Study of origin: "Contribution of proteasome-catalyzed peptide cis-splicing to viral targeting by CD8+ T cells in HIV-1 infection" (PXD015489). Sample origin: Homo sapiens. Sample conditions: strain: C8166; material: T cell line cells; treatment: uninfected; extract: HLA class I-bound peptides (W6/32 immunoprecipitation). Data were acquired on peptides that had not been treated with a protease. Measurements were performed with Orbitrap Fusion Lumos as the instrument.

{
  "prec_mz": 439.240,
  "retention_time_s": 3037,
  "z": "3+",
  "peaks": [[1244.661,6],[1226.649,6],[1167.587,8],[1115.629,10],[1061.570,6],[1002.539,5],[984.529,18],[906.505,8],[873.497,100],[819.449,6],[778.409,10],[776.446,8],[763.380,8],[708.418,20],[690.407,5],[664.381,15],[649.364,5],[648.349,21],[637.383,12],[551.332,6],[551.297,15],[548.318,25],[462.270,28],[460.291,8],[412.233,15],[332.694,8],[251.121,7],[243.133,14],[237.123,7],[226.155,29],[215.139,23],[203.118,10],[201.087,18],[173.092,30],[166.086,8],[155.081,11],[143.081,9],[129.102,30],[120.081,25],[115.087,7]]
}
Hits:
* AELEPKWPKAF (high)
Modified residues: none
Molecular formula: C64H94N14O16
Calculated monoisotopic mass: 1314.6972 Da
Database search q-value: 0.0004
Protein match: Alpha-1,3-mannosyl-glycoprotein 2-beta-N-acetylglucosaminyltransferase (MGAT1, P26572)
Precursor neutral mass: 1314.698 Da
Residues whose order the peaks leave open: P8-K9
Interpreted peaks: y1 166.086; y2 237.123; y4 462.270; y5 648.349; y6 776.446; y7 873.497; y8 1002.539; y9 1115.629; y10 1244.661; b2 201.087; y8-H2O 984.529; y10-H2O 1226.649; b9-H2O 1061.570; a2 173.092; int(EL-CO) 215.139; int(PK) 226.155; int(EL) 243.133; int(PKW) 412.233; int(PKWPK) 637.383; int(PKWPKA) 708.418; Imm-F 120.081
Likely co-fragmented peptide: FMEKETPLRY/3 at m/z 438.56, with y4 548.318; y5 649.364; y6 778.409; y7 906.505